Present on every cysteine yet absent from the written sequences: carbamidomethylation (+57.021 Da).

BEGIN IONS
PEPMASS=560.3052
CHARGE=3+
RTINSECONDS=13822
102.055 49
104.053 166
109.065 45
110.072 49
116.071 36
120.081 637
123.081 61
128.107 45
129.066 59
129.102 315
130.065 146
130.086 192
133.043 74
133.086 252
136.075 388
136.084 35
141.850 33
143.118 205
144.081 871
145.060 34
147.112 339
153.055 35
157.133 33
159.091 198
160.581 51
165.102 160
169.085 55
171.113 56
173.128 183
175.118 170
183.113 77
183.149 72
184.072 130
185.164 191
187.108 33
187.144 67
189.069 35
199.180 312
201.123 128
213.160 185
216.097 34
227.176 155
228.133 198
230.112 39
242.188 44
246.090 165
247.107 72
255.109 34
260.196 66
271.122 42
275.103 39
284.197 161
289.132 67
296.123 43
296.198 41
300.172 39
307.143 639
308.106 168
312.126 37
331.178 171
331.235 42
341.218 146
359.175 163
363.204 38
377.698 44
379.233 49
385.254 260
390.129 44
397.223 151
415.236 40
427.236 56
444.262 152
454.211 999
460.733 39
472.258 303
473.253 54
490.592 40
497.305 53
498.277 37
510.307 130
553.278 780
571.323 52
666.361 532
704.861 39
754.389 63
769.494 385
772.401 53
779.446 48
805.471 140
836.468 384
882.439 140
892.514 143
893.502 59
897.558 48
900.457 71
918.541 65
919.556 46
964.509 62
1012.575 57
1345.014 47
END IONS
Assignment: MGGLLVGSGAGLLVFCK
Confidence: very high
Next best: none
Mods: only the fixed ones
Molecular formula: C75H127N19O20S2
Mass error: -0.5 ppm
Protein's organism: Homo sapiens
Assigned peaks: 454.211 = y3, 553.278 = y4, 307.143 = y2, 120.081 = immonium F, 666.361 = y5, 836.468 = y7, 147.112 = y1, 129.102 = y1-H2O, 472.258 = b5, 228.133 = internal-GGL, 130.086 = y1-NH3, 331.178 = a4, 104.053 = immonium M, 246.090 = b3, 359.175 = b4, 284.197 = internal-GLL, 444.262 = a5, 341.218 = internal-GGLL, 133.043 = immonium C(cam), 900.457 = b11, 289.132 = y2-H2O, 754.389 = b9-H2O, 772.401 = b9, 571.323 = b6, 779.446 = y6, 189.069 = b2, 216.097 = internal-SGA

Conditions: Sample: Homo sapiens. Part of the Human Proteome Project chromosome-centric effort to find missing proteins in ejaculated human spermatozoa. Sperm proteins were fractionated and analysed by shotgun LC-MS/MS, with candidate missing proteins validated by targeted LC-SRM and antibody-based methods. Conditions of this sample: material: ejaculated spermatozoa. Proteolysis was carried out with trypsin. Dissociation method: HCD.